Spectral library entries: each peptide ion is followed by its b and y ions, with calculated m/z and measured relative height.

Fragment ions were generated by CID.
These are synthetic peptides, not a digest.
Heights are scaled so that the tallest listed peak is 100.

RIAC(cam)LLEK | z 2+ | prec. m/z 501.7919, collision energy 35
| 147.113 | 8 | [y1]
| 251.134 | 1 | [b4 2+]
| 251.665 | 1 | [y4 2+]
| 270.192 | 1 | [b2]
| 276.155 | 15 | [y2]
| 307.676 | 4 | [b5 2+]
| 341.230 | 4 | [b3]
| 364.218 | 3 | [b6 2+]
| 367.199 | 1 | [y6 2+]
| 389.239 | 10 | [y3]
| 428.739 | 1 | [b7 2+]
| 614.344 | 48 | [b5]
| 662.354 | 3 | [y5]
| 727.428 | 100 | [b6]
| 733.391 | 4 | [y6]
| 846.475 | 7 | [y7]
| 856.471 | 100 | [b7]

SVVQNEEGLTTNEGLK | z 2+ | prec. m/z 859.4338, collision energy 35
| 260.197 | 1 | [y2]
| 286.176 | 3 | [b3]
| 317.218 | 12 | [y3]
| 414.235 | 5 | [b4]
| 438.245 | 1 | [y8 2+]
| 446.261 | 10 | [y4]
| 528.278 | 7 | [b5]
| 531.277 | 2 | [y10 2+]
| 560.304 | 24 | [y5]
| 595.799 | 2 | [y11 2+]
| 657.320 | 20 | [b6]
| 661.352 | 48 | [y6]
| 716.849 | 54 | [y13 2+]
| 762.399 | 100 | [y7]
| 766.384 | 98 | [y14 2+]
| 786.363 | 26 | [b7]
| 843.384 | 32 | [b8]
| 875.483 | 19 | [y8]
| 932.505 | 73 | [y9]
| 956.468 | 27 | [b9]
| 1057.516 | 15 | [b10]
| 1061.547 | 58 | [y10]
| 1158.564 | 8 | [b11]
| 1190.590 | 28 | [y11]
| 1272.607 | 9 | [b12]
| 1304.633 | 40 | [y12]
| 1401.649 | 12 | [b13]
| 1432.691 | 12 | [y13]
| 1458.671 | 3 | [b14]
| 1531.760 | 4 | [y14]
| 1571.755 | 10 | [b15]

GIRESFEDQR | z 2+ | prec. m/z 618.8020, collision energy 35
| 175.119 | 1 | [y1]
| 272.148 | 2 | [b5 2+]
| 303.178 | 61 | [y2]
| 327.214 | 1 | [b3]
| 391.177 | 1 | [y6 2+]
| 410.203 | 1 | [b7 2+]
| 418.204 | 2 | [y3]
| 455.699 | 1 | [y7 2+]
| 456.257 | 2 | [b4]
| 531.746 | 1 | [b9 2+]
| 543.289 | 1 | [b5]
| 547.247 | 2 | [y4]
| 590.291 | 4 | [y9 2+]
| 690.357 | 1 | [b6]
| 694.315 | 1 | [y5]
| 781.348 | 3 | [y6]
| 819.400 | 5 | [b7]
| 910.390 | 3 | [y7]
| 934.427 | 100 | [b8]
| 1062.485 | 2 | [b9]
| 1066.491 | 1 | [y8]

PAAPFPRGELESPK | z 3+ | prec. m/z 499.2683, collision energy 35
| 147.113 | 2 | [y1]
| 166.102 | 1 | [y3 2+]
| 169.097 | 9 | [b2]
| 240.134 | 14 | [b3]
| 244.166 | 8 | [y2]
| 287.166 | 1 | [y5 2+]
| 331.198 | 6 | [y3]
| 337.187 | 1 | [b4]
| 369.208 | 2 | [b7 2+]
| 397.719 | 13 | [b8 2+]
| 458.248 | 3 | [y8 2+]
| 460.240 | 3 | [y4]
| 462.240 | 2 | [b9 2+]
| 484.255 | 14 | [b5]
| 506.775 | 2 | [y9 2+]
| 518.782 | 2 | [b10 2+]
| 573.324 | 3 | [y5]
| 580.309 | 5 | [y10 2+]
| 581.308 | 2 | [b6]
| 583.304 | 7 | [b11 2+]
| 626.820 | 9 | [b12 2+]
| 628.835 | 100 | [y11 2+]
| 664.354 | 91 | [y12 2+]
| 675.346 | 6 | [b13 2+]
| 699.872 | 59 | [y13 2+]
| 702.367 | 2 | [y6]
| 737.409 | 2 | [b7]
| 759.388 | 1 | [y7]
| 794.431 | 2 | [b8]
| 923.473 | 1 | [b9]
| 1012.542 | 1 | [y9]
| 1036.557 | 1 | [b10]
| 1165.600 | 1 | [b11]
| 1252.632 | 1 | [b12]
| 1256.663 | 1 | [y11]